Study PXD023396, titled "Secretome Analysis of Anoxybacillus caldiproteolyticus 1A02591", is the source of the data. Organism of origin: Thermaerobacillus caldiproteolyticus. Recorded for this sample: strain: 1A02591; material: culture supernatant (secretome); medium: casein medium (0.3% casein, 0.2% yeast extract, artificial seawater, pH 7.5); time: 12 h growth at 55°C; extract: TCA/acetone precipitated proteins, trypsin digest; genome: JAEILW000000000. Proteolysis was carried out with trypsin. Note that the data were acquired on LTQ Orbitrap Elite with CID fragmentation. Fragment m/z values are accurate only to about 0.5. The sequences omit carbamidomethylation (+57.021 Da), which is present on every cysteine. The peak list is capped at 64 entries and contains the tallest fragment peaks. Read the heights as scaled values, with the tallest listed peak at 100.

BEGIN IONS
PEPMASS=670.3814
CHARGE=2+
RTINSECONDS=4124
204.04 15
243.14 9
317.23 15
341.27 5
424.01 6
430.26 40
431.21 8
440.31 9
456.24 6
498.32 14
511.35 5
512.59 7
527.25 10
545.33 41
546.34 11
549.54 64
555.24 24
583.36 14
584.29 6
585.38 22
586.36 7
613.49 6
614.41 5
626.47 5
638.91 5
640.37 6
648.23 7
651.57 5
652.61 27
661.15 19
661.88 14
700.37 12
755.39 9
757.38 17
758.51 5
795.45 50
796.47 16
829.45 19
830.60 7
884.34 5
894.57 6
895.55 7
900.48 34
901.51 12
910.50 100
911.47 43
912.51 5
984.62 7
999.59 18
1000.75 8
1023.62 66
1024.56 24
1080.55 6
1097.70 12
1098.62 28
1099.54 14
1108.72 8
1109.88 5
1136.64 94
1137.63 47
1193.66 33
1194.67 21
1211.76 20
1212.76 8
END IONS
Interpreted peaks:
mz,ion
204.04,y2
243.14,b2
317.23,y3
430.26,y4
431.21,y4 M+1
527.25,y5-H2O
545.33,y5
546.34,y5 M+1
549.54,y10²⁺
583.36,b5
584.29,b5 M+1
757.38,y7
758.51,y7 M+1
795.45,b7
796.47,b7 M+1
895.55,y8-H2O
910.50,b8
911.47,b8 M+1
984.62,y9
1023.62,b9
1024.56,b9 M+1
1080.55,y10-NH3
1097.70,y10
1108.72,a10
1136.64,b10
1137.63,b10 M+1
1193.66,b11
1194.67,b11 M+1
Candidate: IEIARPDDIIGK
ID confidence: 99%
Chemical formula: C59H102N16O19 | Intensity explained: 65% | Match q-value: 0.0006 | Source protein: Type III pantothenate kinase (coaX, A0A7V9Z9V1) | Location: 171-182 | Protein's organism: Thermaerobacillus caldiproteolyticus | Order not fixed by the main ion series: I1-E2, A4-R5, P6-D7